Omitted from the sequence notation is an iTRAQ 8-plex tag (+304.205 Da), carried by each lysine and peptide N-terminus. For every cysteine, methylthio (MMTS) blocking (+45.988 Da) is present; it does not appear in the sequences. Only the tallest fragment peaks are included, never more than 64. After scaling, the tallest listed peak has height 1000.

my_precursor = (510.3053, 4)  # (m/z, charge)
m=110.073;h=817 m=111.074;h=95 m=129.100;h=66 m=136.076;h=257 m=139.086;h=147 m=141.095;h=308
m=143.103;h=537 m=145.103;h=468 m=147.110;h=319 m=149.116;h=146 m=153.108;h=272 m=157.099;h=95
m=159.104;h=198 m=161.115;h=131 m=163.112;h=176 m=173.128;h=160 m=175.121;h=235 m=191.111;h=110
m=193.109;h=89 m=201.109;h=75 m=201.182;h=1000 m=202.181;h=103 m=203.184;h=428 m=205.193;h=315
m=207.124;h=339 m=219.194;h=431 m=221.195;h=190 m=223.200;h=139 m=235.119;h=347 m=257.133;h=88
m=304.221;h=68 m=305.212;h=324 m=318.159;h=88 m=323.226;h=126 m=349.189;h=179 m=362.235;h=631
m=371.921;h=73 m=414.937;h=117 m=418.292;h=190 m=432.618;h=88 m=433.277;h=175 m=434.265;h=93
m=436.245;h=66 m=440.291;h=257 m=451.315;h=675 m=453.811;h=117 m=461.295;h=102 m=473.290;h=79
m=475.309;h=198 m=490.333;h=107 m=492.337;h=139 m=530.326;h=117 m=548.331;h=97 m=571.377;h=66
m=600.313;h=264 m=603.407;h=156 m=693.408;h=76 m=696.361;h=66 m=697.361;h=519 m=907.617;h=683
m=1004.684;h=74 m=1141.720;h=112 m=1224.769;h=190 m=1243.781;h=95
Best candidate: IGKPHTVPCK (99%)
Protein match: Small ribosomal subunit protein uS5 (RPS2, P15880)
Location: 174-183
Organism: Homo sapiens
Order not shown by the fragments: G2-K3
Peak assignments:
- immonium H, 110.073
- whole tag, 305.212
- y3++, 349.189
- b6+++, 414.937
- b1, 418.292
- y1, 451.315
- b5++, 571.377
- y2, 600.313
- y3, 697.361
- b3, 907.617
- b4, 1004.684
- b5, 1141.720
- b6-H2O, 1224.769

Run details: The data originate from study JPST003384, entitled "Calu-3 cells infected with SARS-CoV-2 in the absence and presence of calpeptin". Taxon: Homo sapiens. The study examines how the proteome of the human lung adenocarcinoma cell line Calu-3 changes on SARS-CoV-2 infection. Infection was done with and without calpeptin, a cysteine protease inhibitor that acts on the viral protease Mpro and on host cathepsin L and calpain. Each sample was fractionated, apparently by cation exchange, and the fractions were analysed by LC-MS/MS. Experimental condition: strain: Calu-3; material: cells. Enzyme: trypsin. Note that the instrument was TripleTOF 5600.